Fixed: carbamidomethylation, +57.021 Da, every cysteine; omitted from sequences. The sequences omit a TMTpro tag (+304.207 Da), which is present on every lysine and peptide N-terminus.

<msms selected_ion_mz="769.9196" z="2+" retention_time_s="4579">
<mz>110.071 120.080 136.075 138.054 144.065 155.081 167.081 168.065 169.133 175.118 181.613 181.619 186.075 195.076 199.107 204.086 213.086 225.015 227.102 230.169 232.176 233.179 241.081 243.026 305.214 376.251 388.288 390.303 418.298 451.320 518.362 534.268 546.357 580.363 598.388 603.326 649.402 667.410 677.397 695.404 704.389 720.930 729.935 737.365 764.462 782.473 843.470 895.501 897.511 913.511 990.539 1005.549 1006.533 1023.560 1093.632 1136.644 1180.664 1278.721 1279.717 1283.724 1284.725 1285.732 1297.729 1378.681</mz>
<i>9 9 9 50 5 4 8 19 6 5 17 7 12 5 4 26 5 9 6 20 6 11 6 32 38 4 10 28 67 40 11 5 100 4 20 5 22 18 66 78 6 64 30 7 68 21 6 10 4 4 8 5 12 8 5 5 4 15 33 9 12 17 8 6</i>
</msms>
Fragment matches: 451.320: y1+ +K, 598.388: y2+ +F, 418.298: b1+ +L, 546.357: b2+ +Q, 677.397: b3+ +M, 667.410: y3-H3PO4+, 764.462: y4-H3PO4+, 895.501: y5-H3PO4+, 1023.560: y6-H3PO4+, 843.470: b5-H3PO4+, 990.539: b6-H3PO4+, 390.303: a1+, 518.362: a2+, 649.402: a3+, 720.930: prec-H3PO4++, 120.080: immonium F, 305.214: whole tag
Top hit: LQMPS(ph)FK
Probability: 99%
Monoisotopic mass: 1537.8225 Da
Bond coverage: 5 of 6
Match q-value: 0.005
Organism: Homo sapiens
Precursor neutral mass: 1537.825 Da
Residues the ladder does not order: P4-S5

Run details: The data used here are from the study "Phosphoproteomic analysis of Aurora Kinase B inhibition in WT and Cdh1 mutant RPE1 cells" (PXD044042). Sample from Homo sapiens. enzyme=trypsin. These are HCD spectra acquired on Orbitrap Eclipse.